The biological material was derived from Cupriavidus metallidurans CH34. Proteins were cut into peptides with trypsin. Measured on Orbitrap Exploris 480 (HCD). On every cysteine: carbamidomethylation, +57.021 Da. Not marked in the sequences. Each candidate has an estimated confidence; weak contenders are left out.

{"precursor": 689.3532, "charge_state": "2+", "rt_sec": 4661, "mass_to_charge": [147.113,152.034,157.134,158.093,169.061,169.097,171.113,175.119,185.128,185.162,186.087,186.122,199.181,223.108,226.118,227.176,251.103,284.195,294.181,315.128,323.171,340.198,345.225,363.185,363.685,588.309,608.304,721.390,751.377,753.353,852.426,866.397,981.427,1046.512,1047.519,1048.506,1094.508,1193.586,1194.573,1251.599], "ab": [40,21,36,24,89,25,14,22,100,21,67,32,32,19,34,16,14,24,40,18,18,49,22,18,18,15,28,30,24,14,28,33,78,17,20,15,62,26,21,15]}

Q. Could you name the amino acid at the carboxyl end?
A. Arginine (R)

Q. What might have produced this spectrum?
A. IAVLDDYQDAVR
Conf.: secure

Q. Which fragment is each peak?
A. 175.12 y1; 345.23 y3; 588.31 y5; 751.38 y6; 866.40 y7; 981.43 y8; 1094.51 y9; 1193.59 y10; 185.13 b2; 284.20 b3; 158.09 y1-NH3; 157.13 a2; 315.13 internal QDA

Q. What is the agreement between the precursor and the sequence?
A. Using the theoretical m/z of 689.3541, one obtains an error of -1.3 ppm.

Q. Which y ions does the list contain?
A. y1, y3, y5, y6, y7, y8, y9 and y10.

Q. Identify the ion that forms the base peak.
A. m/z: 185.128 | Ion: b2 | Description: the first 2 residues (IA), charge 1+